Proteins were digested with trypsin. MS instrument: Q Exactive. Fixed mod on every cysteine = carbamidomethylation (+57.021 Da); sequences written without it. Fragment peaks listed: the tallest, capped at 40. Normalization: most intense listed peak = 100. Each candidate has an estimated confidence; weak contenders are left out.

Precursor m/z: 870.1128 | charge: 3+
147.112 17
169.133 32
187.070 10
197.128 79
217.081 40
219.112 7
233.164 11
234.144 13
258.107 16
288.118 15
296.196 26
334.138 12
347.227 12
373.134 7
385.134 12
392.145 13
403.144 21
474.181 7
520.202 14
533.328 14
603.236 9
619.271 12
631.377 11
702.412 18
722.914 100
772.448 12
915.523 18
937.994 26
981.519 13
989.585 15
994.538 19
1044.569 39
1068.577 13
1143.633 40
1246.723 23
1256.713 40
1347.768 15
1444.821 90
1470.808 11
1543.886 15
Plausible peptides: {"TDADAFLGAFQ(+0.98)DVLVENVAKGEAVK": "90%"}
Calculated mass: 2607.3068 Da; Matched intensity: 43%; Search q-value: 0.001; Measured neutral mass: 2607.317 Da; Order not fixed by the main ion series: T1-D2, G8-Q11, D12-V13, N17-V18, K20-V24
Fragment matches:
147.112 17 y1+
169.133 32 ?
187.070 10 ?
197.128 79 ?
217.081 40 b2+
219.112 7 ?
233.164 11 ?
234.144 13 ?
258.107 16 int(ADA)
288.118 15 b3+
296.196 26 ?
334.138 12 int(DAF)
347.227 12 ?
373.134 7 int(DADA)
385.134 12 b4-H2O+
392.145 13 int(FQ(+0.98)D)
403.144 21 b4+
474.181 7 b5+
520.202 14 ?
533.328 14 ?
603.236 9 b6-H2O+
619.271 12 ?
631.377 11 y6+
702.412 18 y7+
722.914 100 ?
772.448 12 ?
915.523 18 y9+
937.994 26 y18++
981.519 13 ?
989.585 15 ?
994.538 19 y19++
1044.569 39 y10+
1068.577 13 ?
1143.633 40 y11+
1246.723 23 ?
1256.713 40 y12+
1347.768 15 ?
1444.821 90 ?
1470.808 11 y14+
1543.886 15 ?